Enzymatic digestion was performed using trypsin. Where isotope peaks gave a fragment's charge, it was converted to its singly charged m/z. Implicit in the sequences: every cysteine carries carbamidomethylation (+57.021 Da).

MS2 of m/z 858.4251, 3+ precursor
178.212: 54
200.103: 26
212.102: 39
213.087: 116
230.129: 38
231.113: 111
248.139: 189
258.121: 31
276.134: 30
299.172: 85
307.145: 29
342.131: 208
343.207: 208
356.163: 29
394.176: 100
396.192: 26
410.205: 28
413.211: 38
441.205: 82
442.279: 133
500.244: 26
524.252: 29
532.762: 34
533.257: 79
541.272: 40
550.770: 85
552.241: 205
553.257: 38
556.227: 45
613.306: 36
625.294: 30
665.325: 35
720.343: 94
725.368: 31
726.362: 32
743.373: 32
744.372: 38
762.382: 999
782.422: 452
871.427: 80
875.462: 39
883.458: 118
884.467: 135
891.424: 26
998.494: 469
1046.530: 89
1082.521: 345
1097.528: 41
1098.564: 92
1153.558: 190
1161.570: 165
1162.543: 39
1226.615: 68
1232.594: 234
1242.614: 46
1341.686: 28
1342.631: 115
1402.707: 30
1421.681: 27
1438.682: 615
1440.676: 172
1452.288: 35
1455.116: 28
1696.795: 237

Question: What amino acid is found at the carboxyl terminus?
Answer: Lysine (K)

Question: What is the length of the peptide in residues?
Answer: Length: 25 residues.

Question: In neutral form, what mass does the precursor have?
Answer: Evaluating 3 × (m/z − 1.00728) gives 2572.253 Da.

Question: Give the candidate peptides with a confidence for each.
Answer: QAVQNTTQQTAAVADGNIPIGTSCK
Probability: 0.99
Runners-up: none

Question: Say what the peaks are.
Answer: 307.145: y(2), 394.176: y(3), 552.241: y(5), 665.325: y(6), 762.382: y(7), 875.462: y(8), 1046.530: y(10), 1161.570: y(11), 1232.594: y(12), 1402.707: y(14), 200.103: b(2), 299.172: b(3), 541.272: b(5), 743.373: b(7), 871.427: b(8), 1242.614: b(12), 1341.686: b(13), 744.372: y(7)-H2O, 410.205: b(4)-NH3, 524.252: b(5)-NH3, 625.294: b(6)-NH3, 725.368: b(7)-H2O, 1082.521: b(10)-H2O, 1153.558: b(11)-H2O

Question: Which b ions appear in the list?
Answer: b2, b3, b5, b7, b8, b12 and b13.